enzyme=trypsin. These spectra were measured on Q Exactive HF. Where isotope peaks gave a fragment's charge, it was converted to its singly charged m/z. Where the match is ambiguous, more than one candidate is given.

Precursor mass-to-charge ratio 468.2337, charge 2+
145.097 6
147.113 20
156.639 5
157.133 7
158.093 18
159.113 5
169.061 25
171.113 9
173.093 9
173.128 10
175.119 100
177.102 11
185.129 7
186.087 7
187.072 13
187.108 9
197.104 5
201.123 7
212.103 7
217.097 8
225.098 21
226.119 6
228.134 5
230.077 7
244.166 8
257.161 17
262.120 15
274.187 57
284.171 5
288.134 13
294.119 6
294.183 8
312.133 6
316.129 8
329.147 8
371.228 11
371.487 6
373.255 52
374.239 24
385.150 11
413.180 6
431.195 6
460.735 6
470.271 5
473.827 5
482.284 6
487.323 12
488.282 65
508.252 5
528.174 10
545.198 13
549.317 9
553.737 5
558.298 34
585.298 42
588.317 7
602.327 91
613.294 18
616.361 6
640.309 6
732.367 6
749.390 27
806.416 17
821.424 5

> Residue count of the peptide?
Residue count: 8.

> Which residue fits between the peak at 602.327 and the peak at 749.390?
The gap comes to 147.063. The residue that fits is phenylalanine (F), residue mass 147.068.

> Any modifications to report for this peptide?
The answer is no.

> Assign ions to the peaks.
[(158.093, "y(1)-NH3"), (169.061, "b(2)-H2O"), (175.119, "y(1)"), (187.072, "b(2)"), (230.077, "internal ND"), (257.161, "y(2)-NH3"), (262.120, "internal FN"), (274.187, "y(2)"), (316.129, "b(3)-H2O"), (329.147, "internal NDV"), (373.255, "y(3)"), (470.271, "y(4)-H2O"), (488.282, "y(4)"), (545.198, "b(5)-H2O"), (585.298, "y(5)-NH3"), (602.327, "y(5)"), (732.367, "y(6)-NH3"), (749.390, "y(6)"), (806.416, "y(7)")]

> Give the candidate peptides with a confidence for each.
1) EGFNDVVR	99%

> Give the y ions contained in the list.
y1, y2, y3, y4, y5, y6 and y7.